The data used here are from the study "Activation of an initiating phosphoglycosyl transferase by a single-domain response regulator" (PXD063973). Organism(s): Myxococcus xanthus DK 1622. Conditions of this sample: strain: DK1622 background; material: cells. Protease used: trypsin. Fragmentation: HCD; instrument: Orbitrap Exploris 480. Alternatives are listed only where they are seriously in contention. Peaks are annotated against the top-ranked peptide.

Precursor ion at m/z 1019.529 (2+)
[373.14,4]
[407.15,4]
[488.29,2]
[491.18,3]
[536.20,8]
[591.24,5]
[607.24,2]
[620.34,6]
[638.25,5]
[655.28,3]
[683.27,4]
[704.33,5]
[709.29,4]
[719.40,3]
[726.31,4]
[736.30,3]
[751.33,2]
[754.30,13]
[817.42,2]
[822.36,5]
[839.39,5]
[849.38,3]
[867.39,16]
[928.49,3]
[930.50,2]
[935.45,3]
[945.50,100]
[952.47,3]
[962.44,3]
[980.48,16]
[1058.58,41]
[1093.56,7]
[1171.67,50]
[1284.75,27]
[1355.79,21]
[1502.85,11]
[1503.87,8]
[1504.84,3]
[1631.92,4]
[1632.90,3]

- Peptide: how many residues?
  Its length is 19 residues.

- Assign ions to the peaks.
  y6+ at 620.34; y7+ +V at 719.40; y9+ +PE at 945.50; y10+ +L at 1058.58; y11+ +L at 1171.67; y12+ +I at 1284.75; y13+ +A at 1355.79; y14+ +F at 1502.85; y15+ +E at 1631.92; b4+ at 407.15; b5+ +E at 536.20; b6+ +F at 683.27; b7+ +A at 754.30; b8+ +I at 867.39; b9+ +L at 980.48; b10+ +L at 1093.56; y9-NH3+ at 928.49; b7-H2O+ at 736.30; b8-H2O+ at 849.38; a7+ at 726.31; a8+ at 839.39; internal-GGEE at 373.14

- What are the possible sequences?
  YGGEEFAILLPEVSLSGTR, 0.99

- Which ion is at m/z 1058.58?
  The identity of the m/z 1058.58 peak is y10+: the last 10 residues (LPEVSLSGTR), charge 1+.

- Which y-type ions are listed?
  y6, y7, y9, y10, y11, y12, y13, y14 and y15.

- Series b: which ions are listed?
  b4, b5, b6, b7, b8, b9 and b10.